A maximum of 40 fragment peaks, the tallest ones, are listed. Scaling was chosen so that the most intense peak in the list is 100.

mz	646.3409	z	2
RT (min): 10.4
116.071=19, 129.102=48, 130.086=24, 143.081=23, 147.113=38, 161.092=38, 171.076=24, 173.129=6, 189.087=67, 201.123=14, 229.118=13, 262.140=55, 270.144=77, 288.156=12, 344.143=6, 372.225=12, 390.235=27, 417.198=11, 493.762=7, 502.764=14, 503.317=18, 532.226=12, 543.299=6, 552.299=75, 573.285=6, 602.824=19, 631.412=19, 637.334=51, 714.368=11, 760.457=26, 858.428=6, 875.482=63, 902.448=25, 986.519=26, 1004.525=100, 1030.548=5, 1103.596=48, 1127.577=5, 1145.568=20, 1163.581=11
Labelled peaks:
- 147.11: y1
- 262.14: y2
- 390.24: y3
- 503.32: y4
- 631.41: y5
- 760.46: y6
- 875.48: y7
- 1004.53: y8
- 502.76: y8++
- 1103.60: y9
- 552.30: y9++
- 602.82: y10++
- 189.09: b2
- 288.16: b3
- 417.20: b4
- 532.23: b5
- 902.45: b8
- 1030.55: b9
- 1145.57: b10
- 573.29: b10++
- 129.10: y1-H2O
- 130.09: y1-NH3
- 372.23: y3-H2O
- 986.52: y8-H2O
- 493.76: y8-H2O++
- 543.30: y9-H2O++
- 171.08: b2-H2O
- 270.14: b3-H2O
- 161.09: a2
- 637.33: parent-H2O++
- 173.13: int(TV-CO)
- 201.12: int(TV)
- 229.12: int(VE)
- 344.14: int(VED)
Candidate: STVEDEKIKDK
Reliability: uncertain
Competing matches: STVEDEKLKDK [uncertain]
These differ only by I and L, which have the same mass.

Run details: Sample organism: Nasonia vitripennis. The protease here was trypsin. Source instrument: Q Exactive HF.